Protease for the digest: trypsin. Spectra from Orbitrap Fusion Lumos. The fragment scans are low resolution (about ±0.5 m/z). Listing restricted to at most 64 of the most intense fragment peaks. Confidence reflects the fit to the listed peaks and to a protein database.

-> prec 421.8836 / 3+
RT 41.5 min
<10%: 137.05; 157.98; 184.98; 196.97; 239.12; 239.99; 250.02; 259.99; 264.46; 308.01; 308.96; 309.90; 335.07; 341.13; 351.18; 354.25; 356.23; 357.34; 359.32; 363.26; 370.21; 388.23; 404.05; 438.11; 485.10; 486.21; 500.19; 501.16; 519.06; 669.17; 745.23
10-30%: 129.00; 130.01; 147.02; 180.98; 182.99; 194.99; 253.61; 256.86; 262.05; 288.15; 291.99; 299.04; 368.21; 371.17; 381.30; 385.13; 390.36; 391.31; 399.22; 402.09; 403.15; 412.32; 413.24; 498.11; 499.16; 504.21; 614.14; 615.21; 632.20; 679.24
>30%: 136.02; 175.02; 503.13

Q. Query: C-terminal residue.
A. The residue is arginine (R).

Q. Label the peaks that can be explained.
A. 175.02: y(1), 288.15: y(2), 402.09: y(3), 503.13: y(4), 745.23: y(6), 438.11: y(7)^2, 262.05: b(2), 519.06: b(4), 259.99: b(4)^2, 381.30: b(6)^2, 157.98: y(1)-17, 385.13: y(3)-17, 485.10: y(4)-18, 632.20: y(5) or b(5), 504.21: y(4) M+1

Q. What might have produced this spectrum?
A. NM[Oxidation]KEIETNLR, confident

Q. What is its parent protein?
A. Utrophin (UTRN, P46939), residues 1075 to 1084.

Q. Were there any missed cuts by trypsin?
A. Cleavage was missed after K3, for a total of 1.